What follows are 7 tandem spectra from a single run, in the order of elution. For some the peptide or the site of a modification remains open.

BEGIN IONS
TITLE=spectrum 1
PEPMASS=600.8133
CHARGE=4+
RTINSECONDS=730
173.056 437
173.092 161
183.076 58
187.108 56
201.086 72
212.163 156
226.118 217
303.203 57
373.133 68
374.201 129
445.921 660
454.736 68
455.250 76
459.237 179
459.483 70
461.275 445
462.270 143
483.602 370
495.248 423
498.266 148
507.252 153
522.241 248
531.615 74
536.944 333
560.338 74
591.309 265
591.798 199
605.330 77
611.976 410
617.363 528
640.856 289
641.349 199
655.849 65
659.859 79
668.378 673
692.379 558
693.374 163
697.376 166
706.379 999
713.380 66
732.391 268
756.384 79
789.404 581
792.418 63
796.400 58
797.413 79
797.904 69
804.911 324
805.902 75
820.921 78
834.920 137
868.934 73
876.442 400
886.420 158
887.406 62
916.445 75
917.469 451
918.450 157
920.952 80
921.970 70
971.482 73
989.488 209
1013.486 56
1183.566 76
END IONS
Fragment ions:
- 303.203: y3 +GVK
- 461.275: y5 +GT
- 560.338: y6 +V
- 617.363: y7 +G
- 732.391: y8 +N[+0.9840]
- 789.404: y9 +G
- 876.442: y10 +S
- 989.488: y11 +P[+15.9949]
- 495.248: y11 2+
- 640.856: b12 2+
- 706.379: b13 2+ +M
- 834.920: b16 2+ +P[+15.9949]SG
- 920.952: b18 2+ +N[+0.9840]G
- 971.482: y11-H2O
- 797.413: b7-NH3
- 697.376: b13-H2O 2+
- 797.904: b15-NH3 2+
- 373.133: P[+15.9949]SGN[+0.9840] internal
Peptide candidates:
- TTTRPTRPKPSGMP[+15.9949]SGN[+0.9840]GVGTGVK, probability 90%
Intensity explained: 37%

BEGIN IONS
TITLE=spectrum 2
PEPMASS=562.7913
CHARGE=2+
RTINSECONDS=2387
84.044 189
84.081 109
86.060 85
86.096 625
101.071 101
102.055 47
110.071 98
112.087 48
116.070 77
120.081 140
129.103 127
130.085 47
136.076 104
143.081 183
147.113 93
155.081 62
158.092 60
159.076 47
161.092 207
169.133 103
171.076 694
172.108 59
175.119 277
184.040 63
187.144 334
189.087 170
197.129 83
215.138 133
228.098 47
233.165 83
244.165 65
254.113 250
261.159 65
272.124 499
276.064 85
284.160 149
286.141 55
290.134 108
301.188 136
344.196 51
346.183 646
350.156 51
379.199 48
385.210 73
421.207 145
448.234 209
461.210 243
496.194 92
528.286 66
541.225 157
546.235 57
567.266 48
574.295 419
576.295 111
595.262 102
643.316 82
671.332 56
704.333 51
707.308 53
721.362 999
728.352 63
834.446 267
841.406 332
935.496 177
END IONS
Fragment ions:
- 147.113: y1 +K
- 261.159: y2 +N
- 834.446: y7
- 935.496: y8 +T
- 189.087: b2 +TS
- 290.134: b3 +T
- 129.103: y1-H2O
- 130.085: y1-NH3
- 171.076: b2-H2O
- 272.124: b3-H2O
- 161.092: a2
- 286.141: STP internal
- 574.295: PFNKS internal
- 84.081: imm K-NH3
- 120.081: imm F
Peptide candidates:
- TSTPFNKSNK via the M+1 peak, probability 55%

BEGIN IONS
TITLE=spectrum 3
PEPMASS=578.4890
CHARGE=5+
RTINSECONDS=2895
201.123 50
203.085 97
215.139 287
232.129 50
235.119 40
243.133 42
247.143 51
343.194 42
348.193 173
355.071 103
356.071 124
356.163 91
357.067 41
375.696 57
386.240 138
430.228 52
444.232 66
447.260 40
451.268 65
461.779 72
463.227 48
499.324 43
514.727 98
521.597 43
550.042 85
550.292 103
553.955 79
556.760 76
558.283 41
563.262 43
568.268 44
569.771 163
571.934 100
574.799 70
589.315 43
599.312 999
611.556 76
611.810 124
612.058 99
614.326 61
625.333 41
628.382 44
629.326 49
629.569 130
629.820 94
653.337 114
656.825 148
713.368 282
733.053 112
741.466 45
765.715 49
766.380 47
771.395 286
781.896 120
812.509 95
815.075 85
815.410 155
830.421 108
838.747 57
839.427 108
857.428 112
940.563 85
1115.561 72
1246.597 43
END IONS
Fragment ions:
- 857.428: y7
- 599.312: y10 2+ +PSR
- 656.825: y11 2+ +D
- 713.368: y12 2+ +I
- 781.896: y13 2+ +H
- 521.597: y13 3+
- 830.421: y14 2+ +P
- 553.955: y14 3+
- 733.053: y19 3+
- 771.395: y20 3+ +N[+0.9840]
- 815.075: y21 3+ +M
- 838.747: y22 3+ +A
- 243.133: b2 +EI
- 839.427: y7-H2O
- 356.163: b3-H2O
- 215.139: a2
- 203.085: MA internal
- 235.119: PH internal
- 463.227: PHID internal
- 815.410: y21 3+ iso1
Peptide candidates:
- EIMAMN[+0.9840]GNRPIPHIDPSRPMTPQQR via the M+1 peak, probability 75%
- EIMAMNGN[+0.9840]RPIPHIDPSRPMTPQQR via the M+1 peak, probability 15%
Protein: Adipocyte enhancer-binding protein 1 (AEBP1, Q8IUX7)

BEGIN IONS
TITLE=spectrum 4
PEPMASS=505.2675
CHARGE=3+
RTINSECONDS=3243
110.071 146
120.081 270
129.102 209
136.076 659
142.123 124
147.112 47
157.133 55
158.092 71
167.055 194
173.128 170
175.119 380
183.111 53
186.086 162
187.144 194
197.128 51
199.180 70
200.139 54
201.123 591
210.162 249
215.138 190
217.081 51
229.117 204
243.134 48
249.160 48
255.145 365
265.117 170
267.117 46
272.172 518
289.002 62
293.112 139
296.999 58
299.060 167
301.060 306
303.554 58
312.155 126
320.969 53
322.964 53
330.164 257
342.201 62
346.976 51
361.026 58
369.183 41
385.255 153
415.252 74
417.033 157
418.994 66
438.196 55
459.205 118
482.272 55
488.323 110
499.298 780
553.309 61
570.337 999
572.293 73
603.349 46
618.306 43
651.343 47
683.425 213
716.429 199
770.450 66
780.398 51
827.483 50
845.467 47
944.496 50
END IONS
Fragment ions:
- 175.119: y1 +R
- 272.172: y2 +P
- 385.255: y3 +I
- 499.298: y4 +N
- 570.337: y5 +A
- 683.425: y6 +L
- 770.450: y7 +S
- 827.483: y8 +G
- 215.138: b2 +IT
- 330.164: b3 +D
- 572.293: b5 +IE
- 158.092: y1-NH3
- 255.145: y2-NH3
- 482.272: y4-NH3
- 553.309: y5-NH3
- 197.128: b2-H2O
- 312.155: b3-H2O
- 187.144: a2
- 173.128: SL-CO internal
- 183.111: SL-H2O internal
- 186.086: AN internal
- 201.123: SL internal
- 217.081: TD internal
- 229.117: DI internal
- 243.134: IE internal
- 459.205: TDIE internal
Peptide candidates:
- ITDIEN[+0.9840]GSLANIPR, probability 90%
Intensity explained: 58%
Protein: Asporin (ASPN, Q9BXN1)

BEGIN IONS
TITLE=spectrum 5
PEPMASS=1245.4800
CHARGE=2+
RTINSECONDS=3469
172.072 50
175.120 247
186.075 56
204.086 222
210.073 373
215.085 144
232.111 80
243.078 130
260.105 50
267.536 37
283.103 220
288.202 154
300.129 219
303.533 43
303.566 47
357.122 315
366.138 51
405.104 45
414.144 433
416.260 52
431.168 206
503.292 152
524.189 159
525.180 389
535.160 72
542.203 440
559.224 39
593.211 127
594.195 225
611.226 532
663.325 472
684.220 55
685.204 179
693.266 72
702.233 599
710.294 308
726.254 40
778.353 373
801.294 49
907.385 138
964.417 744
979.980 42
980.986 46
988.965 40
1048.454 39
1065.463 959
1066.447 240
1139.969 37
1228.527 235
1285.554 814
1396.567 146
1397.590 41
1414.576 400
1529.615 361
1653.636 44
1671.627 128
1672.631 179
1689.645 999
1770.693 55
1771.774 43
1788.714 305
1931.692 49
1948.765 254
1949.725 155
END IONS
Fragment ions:
- 175.120: y1 +R
- 288.202: y2 +L
- 416.260: y3 +Q
- 503.292: y4 +S
- 663.325: y5 +C[+57.0215]
- 778.353: y6 +D
- 907.385: y7 +E
- 964.417: y8 +G
- 1065.463: y9 +T
- 1228.527: y10 +Y
- 1285.554: y11 +G
- 1414.576: y12 +E
- 1529.615: y13 +D
- 1689.645: y14 +C[+57.0215]
- 1788.714: y15 +V
- 1948.765: y16 +C[+57.0215]
- 243.078: b2 +C[+39.9949]V
- 357.122: b3 +N
- 414.144: b4 +G
- 542.203: b5 +Q
- 702.233: b6 +C[+57.0215]
- 801.294: b7 +V
- 1396.567: y12-H2O
- 1671.627: y14-H2O
- 1672.631: y14-NH3
- 1770.693: y15-H2O
- 1931.692: y16-NH3
- 524.189: b5-H2O
- 525.180: b5-NH3
- 684.220: b6-H2O
- 685.204: b6-NH3
- 215.085: a2
- 172.072: NG internal
- 232.111: C[+57.0215]V-CO internal
- 260.105: C[+57.0215]V internal
- 300.129: NGQ internal
- 405.104: C[+57.0215]DE internal
- 535.160: C[+57.0215]VC[+57.0215]D internal
Peptide candidates:
- C[+39.9949]VNGQC[+57.0215]VC[+57.0215]DEGYTGEDC[+57.0215]SQLR, probability 75%

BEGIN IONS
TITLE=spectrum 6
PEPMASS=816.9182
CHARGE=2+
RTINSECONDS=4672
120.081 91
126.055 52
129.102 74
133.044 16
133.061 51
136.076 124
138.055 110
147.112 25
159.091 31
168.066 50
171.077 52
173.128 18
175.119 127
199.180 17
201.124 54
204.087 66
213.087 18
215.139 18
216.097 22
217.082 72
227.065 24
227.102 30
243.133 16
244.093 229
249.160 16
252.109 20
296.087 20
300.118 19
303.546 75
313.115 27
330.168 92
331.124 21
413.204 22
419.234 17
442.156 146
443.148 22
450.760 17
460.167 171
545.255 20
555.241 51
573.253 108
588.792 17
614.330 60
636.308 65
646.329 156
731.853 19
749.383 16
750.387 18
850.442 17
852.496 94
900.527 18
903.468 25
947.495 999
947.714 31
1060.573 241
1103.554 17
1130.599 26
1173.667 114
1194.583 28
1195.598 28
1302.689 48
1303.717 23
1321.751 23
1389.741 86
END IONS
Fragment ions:
- 175.119: y1 +R
- 636.308: y5
- 749.383: y6 +L
- 850.442: y7 +T
- 947.495: y8 +P
- 1060.573: y9 +I
- 1173.667: y10 +I
- 1302.689: y11 +E
- 1389.741: y12 +S
- 244.093: b2 +DQ
- 331.124: b3 +S
- 460.167: b4 +E
- 573.253: b5 +I
- 750.387: y13-H2O 2+
- 227.065: b2-NH3
- 313.115: b3-H2O
- 442.156: b4-H2O
- 443.148: b4-NH3
- 555.241: b5-H2O
- 216.097: a2
- 545.255: a5
- 215.139: TL internal
- 217.082: SE internal
- 243.133: EI internal
- 330.168: SEI internal
- 120.081: imm F
Peptide candidates:
- DQSEIIPTLGQFER, probability 99%
Intensity explained: 65%
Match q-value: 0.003
Protein: Versican core protein (VCAN, P13611)

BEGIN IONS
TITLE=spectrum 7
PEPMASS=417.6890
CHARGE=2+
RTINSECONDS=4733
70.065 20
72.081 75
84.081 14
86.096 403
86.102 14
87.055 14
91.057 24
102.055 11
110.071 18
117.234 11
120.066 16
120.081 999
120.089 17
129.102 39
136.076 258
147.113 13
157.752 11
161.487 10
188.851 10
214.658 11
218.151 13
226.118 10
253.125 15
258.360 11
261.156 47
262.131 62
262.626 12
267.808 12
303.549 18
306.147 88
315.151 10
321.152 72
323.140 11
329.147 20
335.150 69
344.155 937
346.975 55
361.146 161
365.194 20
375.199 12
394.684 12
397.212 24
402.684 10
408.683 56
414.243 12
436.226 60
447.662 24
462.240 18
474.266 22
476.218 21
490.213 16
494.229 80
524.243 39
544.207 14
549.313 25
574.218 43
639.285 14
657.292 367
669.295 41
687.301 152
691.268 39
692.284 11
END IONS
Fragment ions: no assignments
Peptide candidates: no confident match

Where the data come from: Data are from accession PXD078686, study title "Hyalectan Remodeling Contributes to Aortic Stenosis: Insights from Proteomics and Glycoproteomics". Sample origin: Homo sapiens. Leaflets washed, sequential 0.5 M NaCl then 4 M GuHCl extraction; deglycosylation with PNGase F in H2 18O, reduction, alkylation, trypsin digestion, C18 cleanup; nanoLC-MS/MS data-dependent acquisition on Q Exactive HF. Conditions of this sample: material: aortic valve leaflet; extract: 4 M guanidine hydrochloride extract (core matrisome), deglycosylated. Enzyme: trypsin. Mass spectrometer Q Exactive HF, fragmentation HCD.